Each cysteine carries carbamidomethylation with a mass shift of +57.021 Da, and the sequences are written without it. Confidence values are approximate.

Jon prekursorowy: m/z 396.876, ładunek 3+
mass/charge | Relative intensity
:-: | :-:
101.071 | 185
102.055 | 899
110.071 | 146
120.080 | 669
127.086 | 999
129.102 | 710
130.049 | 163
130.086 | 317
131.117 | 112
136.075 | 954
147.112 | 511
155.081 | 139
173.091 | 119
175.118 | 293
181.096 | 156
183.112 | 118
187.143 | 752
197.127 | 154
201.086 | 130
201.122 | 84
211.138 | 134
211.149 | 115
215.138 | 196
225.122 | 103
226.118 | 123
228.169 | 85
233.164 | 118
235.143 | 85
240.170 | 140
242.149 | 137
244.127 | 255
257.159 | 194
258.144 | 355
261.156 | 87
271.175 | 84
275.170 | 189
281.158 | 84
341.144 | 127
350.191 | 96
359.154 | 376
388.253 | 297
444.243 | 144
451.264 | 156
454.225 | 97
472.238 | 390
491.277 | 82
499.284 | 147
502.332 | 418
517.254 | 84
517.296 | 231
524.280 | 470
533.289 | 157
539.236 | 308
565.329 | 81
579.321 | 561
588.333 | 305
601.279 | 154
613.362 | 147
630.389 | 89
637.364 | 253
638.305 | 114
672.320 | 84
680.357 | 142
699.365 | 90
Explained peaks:
mz,ion
101.071,Imm-Q
102.055,Imm-E
129.102,y1-H2O
130.086,y1-NH3
147.112,y1
226.118,b2-H2O
244.127,b2
257.159,y2-H2O
258.144,y2-NH3
275.170,y2
341.144,b3-H2O
359.154,b3
388.253,y3
444.243,a4
454.225,b4-H2O
472.238,b4
499.284,y4-H2O
517.296,y4
588.333,y5
601.279,b5
672.320,b6
699.365,y6-H2O
Ranking:
1. KDDLEAELQK	0.99
PTMs: none; Matched intensity: 39%; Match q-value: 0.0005; Protein: Major antigen-like (LOC116302485, A0A6P8ILG1)

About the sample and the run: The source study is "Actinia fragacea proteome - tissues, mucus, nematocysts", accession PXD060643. Source species: Actinia fragacea. Proteins were subjected to digestion with trypsin. Instrument: Q Exactive HF.